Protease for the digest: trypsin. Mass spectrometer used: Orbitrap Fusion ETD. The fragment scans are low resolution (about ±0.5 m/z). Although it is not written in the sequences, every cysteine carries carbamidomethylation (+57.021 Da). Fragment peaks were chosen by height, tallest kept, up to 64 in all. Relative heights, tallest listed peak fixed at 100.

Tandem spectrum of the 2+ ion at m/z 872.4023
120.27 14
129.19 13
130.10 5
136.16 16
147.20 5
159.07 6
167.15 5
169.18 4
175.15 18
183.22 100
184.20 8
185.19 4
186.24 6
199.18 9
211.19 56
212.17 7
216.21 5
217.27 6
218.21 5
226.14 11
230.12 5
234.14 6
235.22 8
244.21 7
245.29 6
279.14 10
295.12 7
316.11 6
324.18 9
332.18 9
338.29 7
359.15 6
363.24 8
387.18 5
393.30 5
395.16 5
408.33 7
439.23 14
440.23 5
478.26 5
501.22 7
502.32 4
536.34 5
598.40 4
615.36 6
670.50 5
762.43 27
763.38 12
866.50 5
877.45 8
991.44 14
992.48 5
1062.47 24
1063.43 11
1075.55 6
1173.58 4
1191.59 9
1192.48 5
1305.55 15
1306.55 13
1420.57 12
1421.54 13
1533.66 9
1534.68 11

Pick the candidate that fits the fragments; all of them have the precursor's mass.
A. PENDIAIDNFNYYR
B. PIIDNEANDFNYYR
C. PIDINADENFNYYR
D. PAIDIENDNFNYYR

Answer B: PIIDNEANDFNYYR. The counts of b and y ions that match are 6 for A, 15 for B, 10 for C and 7 for D.

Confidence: 99%
Identified fragments:
m/z 175.15: y1
m/z 338.29: y2
m/z 501.22: y3
m/z 615.36: y4
m/z 762.43: y5
m/z 877.45: y6
m/z 991.44: y7
m/z 1062.47: y8
m/z 1191.59: y9
m/z 1305.55: y10
m/z 1420.57: y11
m/z 1533.66: y12
m/z 211.19: b2
m/z 324.18: b3
m/z 439.23: b4
m/z 598.40: y4-17
m/z 1173.58: y9-18
m/z 536.34: b5-17
m/z 183.22: a2
m/z 120.27: imm. F
m/z 136.16: imm. Y
m/z 440.23: b4 isotope
m/z 763.38: y5 isotope
m/z 992.48: y7 isotope
m/z 1063.43: y8 isotope
m/z 1192.48: y9 isotope
m/z 1306.55: y10 isotope
m/z 1534.68: y12 isotope